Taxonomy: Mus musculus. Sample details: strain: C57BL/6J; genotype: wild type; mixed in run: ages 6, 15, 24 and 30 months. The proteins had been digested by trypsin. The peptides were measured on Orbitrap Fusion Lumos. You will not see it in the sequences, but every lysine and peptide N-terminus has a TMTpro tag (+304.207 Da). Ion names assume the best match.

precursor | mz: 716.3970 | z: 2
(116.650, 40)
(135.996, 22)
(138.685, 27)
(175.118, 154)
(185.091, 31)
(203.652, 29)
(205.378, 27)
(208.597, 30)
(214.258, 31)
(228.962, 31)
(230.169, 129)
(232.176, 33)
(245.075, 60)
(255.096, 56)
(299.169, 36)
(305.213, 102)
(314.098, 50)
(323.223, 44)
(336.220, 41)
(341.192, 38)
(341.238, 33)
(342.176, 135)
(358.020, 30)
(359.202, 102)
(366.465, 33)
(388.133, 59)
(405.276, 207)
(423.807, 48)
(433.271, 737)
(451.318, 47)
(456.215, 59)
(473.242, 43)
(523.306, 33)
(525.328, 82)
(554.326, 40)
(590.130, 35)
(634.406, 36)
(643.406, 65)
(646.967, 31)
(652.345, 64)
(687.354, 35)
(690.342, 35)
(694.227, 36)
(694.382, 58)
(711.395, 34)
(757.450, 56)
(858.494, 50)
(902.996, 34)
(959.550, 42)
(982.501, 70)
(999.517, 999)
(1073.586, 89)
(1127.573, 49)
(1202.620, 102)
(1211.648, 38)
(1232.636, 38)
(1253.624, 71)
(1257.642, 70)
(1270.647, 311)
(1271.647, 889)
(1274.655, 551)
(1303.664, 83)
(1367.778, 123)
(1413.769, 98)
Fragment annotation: 175.118 y1 +R, 359.202 y3 +PS, 473.242 y4 +N, 999.517 y9, 433.271 b1 +Q, 643.406 b3 +PL, 757.450 b4 +N, 858.494 b5 +T, 959.550 b6 +T, 1073.586 b7 +N, 341.192 y3-H2O, 342.176 y3-NH3, 456.215 y4-NH3, 405.276 a1, 185.091 PS internal, 305.213 tag ion
Ranking: {"QPLNTTNPSR": "near certain"}
Modifications: only the fixed ones; Formula: C54[13C]7H103N17[15N]2O20; Calculated mass: 1430.7802 Da; Error: -0.5 ppm; Intensity explained: 42%; Cleavages seen: 7 of 9; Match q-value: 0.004; Source protein: Microtubule-associated protein 1S (Map1s, Q8C052); Neutral mass: 1430.779 Da; Stretches of unproven order: P2-L3, P8-S9